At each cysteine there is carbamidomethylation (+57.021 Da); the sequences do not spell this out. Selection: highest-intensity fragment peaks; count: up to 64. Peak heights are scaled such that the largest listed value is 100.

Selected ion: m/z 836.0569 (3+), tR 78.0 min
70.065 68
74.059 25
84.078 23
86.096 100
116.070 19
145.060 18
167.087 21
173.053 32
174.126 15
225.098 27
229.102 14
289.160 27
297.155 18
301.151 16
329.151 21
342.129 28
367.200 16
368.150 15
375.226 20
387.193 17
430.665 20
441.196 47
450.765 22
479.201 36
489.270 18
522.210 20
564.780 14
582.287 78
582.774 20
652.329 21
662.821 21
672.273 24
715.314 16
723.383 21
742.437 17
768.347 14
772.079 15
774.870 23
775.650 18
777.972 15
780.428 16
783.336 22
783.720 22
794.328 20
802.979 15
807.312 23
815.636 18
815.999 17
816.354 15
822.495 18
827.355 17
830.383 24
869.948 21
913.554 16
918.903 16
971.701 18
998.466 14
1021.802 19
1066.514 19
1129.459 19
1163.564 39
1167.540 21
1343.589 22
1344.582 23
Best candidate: [Carbamyl]-EGVTFHNGDELTPEDVAYSINR
Posterior probability: 40%
Close rivals: none found
Observed mass: 2505.149 Da
Ion assignments:
m/z 86.096: imm L/I
m/z 582.287: y10++
m/z 70.065: imm P
m/z 441.196: int(PEDV)
m/z 1163.564: y10+
m/z 173.053: b1+
m/z 342.129: int(PED)
m/z 289.160: y2+
m/z 74.059: imm T
m/z 830.383: prec-NH3+++
m/z 1344.582: b12+ isotope
m/z 1343.589: b12+
m/z 1167.540: y21++
m/z 329.151: b3+
m/z 652.329: y5+
m/z 723.383: y6+
m/z 1129.459: b10+
m/z 1066.514: y9+
m/z 145.060: a1+
m/z 489.270: y4+
m/z 918.903: b17-H2O++
m/z 301.151: a3+

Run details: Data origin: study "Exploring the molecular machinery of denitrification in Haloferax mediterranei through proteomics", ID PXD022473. The sample derives from Haloferax mediterranei ATCC 33500. The sample: strain: R-4 (ATCC 33500); material: membrane fraction (detergent micelles); genotype: wild type; treatment: anaerobic with 50 mM nitrate (denitrifying); time: 6 days anaerobic incubation; medium: 20% salt water with 0.5% yeast extract; extract: Triton X-100 solubilised membrane proteins; method: reversed-phase peptide LC, positive ESI QTOF, Auto MS/MS. The proteins had been digested by trypsin. Which fragmentation method? CID.